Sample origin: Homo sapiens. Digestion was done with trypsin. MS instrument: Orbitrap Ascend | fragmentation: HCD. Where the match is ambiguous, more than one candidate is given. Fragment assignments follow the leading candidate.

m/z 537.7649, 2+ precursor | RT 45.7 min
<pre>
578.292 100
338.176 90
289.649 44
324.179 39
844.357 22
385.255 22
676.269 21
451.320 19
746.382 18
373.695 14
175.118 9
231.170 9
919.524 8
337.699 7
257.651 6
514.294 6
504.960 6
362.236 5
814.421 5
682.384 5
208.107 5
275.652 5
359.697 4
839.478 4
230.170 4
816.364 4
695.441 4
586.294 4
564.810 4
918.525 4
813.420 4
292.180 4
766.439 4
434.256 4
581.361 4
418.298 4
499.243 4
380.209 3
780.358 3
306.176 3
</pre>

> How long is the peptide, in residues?
Its length is 7 residues.

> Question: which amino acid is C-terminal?
Leucine or isoleucine, written L/I.

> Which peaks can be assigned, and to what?
578.292 (b3-H3PO4), 844.357 (b5), 676.269 (b3), 746.382 (b5-H3PO4), 231.170 (y2), 362.236 (b1), 816.364 (a5), 780.358 (b5-CH4SO)

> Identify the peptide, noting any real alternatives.
1. [TMTpro]-GM[Oxidation]S[Phospho]PAVL	very high, 98%